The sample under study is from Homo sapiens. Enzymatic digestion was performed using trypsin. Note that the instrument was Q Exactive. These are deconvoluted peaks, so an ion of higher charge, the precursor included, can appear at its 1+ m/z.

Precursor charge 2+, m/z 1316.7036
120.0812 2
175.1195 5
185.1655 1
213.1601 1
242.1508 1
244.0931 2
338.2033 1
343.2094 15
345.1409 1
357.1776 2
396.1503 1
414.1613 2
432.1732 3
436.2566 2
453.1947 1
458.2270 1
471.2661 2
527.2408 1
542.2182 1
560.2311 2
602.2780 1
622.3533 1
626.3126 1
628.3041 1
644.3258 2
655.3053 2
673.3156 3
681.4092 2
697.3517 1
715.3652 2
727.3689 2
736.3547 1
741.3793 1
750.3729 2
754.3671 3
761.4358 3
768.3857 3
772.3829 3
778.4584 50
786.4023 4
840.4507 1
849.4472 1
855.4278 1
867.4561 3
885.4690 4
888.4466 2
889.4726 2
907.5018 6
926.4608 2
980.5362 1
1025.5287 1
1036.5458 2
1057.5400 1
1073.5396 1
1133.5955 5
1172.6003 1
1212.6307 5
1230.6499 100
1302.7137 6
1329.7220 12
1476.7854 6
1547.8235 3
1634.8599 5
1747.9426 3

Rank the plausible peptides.
LVAGSTDQLLSAFVPPEEPPLQPAR
Conf.: 99%
Other candidates: none

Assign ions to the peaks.
120.08 [immonium F]; 175.12 [y1]; 185.17 [a2]; 213.16 [b2]; 242.15 [internal QL]; 244.09 [internal DQ]; 343.21 [y3]; 345.14 [internal TDQ]; 357.18 [internal DQL]; 432.17 [internal STDQ]; 436.26 [internal PPLQ]; 458.23 [internal TDQL]; 471.27 [y4]; 626.31 [b7-18]; 644.33 [b7]; 681.41 [y6]; 754.37 [b8-18]; 761.44 [y7-17]; 772.38 [b8]; 778.46 [y7]; 867.46 [b9-18]; 885.47 [b9]; 907.50 [y8]; 980.54 [b10-18]; 1036.55 [y9]; 1133.60 [y10]; 1212.63 [y11-18]; 1230.65 [y11]; 1329.72 [y12]; 1476.79 [y13]; 1547.82 [y14]; 1634.86 [y15]; 1747.94 [y16]

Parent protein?
Ribosome biogenesis protein BOP1 (BOP1, Q14137), residues 490 to 514.

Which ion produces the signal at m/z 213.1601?
At m/z 213.1601 the ion is b2, which denotes the first 2 residues (LV), charge 1+.